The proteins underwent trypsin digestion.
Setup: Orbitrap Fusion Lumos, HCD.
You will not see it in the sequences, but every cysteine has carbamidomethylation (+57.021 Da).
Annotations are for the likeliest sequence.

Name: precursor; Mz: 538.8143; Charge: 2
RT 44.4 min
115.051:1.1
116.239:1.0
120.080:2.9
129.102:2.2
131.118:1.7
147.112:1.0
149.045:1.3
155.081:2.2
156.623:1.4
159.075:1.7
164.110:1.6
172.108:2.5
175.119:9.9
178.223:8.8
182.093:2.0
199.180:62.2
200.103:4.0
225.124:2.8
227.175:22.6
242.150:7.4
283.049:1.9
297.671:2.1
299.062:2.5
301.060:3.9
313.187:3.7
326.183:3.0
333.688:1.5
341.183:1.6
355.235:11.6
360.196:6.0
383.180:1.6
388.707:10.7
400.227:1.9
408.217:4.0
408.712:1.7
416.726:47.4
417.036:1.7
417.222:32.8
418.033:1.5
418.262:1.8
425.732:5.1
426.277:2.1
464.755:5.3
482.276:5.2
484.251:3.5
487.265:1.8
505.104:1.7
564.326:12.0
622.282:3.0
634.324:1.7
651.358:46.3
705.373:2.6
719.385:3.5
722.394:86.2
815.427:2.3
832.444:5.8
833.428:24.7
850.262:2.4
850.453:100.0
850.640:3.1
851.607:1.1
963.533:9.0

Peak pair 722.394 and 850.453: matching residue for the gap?
Measured gap 128.059 versus residue mass 128.059: a match to glutamine (Q).

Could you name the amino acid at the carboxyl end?
R = arginine.

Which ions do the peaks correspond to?
Imm-F 120.08, internal-AS 159.08, internal-QA-CO 172.11, y1+ 175.12, a2+ 199.18, internal-QA 200.10, b2+ 227.18, internal-LQ 242.15, internal-LQA 313.19, y4++ 326.18, b3+ 355.24, y2-NH3+ 400.23, y6-H2O++ 416.73, y6-NH3++ 417.22, y6++ 425.73, y7++ 482.28, y3+ 564.33, y4-NH3+ 634.32, y4+ 651.36, y5-NH3+ 705.37, y5+ 722.39, y6-H2O+ 832.44, y6-NH3+ 833.43, y6+ 850.45, y7+ 963.53

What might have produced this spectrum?
LLQASFK(gg)R (0.99)

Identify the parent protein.
Microtubule-associated protein RP/EB family member 2 (MAPRE2, Q15555), residues 120 to 127.

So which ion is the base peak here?
The ion observed at m/z 850.453 is y6+. It represents the last 6 residues (QASFKR), charge 1+.